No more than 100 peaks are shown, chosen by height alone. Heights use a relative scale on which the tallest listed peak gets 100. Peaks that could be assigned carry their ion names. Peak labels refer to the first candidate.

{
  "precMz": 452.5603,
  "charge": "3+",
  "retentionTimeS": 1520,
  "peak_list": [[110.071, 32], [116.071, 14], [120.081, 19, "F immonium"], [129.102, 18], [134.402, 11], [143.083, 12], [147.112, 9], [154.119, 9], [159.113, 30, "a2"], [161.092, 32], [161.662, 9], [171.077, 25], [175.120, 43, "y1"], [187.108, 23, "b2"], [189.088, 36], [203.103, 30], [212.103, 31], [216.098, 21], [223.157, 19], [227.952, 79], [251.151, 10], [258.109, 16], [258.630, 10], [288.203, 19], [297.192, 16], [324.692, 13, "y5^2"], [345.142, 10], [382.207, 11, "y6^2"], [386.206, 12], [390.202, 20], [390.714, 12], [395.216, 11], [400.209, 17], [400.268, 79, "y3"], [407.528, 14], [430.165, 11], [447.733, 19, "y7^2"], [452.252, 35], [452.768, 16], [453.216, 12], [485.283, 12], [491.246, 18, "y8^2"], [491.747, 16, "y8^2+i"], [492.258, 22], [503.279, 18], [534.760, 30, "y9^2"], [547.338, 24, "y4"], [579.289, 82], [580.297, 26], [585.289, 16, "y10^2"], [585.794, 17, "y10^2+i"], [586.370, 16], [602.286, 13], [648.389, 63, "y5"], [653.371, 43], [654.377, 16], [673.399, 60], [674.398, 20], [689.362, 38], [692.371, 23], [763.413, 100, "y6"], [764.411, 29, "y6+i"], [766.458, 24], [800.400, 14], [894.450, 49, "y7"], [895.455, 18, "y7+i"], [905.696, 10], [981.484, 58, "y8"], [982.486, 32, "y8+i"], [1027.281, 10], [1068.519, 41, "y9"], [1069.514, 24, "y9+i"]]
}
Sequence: VSTSSMDTFPKR
Certainty: 99%
Formula: C57H94N16O20S; Precursor error: +2.9 ppm; Matched intensity: 42%; Bonds covered: 9 of 11; From protein: Hydroxymethylglutaryl-CoA lyase, mitochondrial (Hmgcl, G5BHY0); Species: Heterocephalus glaber; Neutral mass: 1354.659 Da; Termini: one end was not made by the enzyme

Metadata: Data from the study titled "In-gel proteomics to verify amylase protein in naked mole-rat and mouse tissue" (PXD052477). Organisms in this study: Mus musculus and Heterocephalus glaber. Sample conditions: extract: in-gel tryptic digest. Protease: trypsin. MS/MS on Orbitrap Exploris 480, fragmentation by HCD.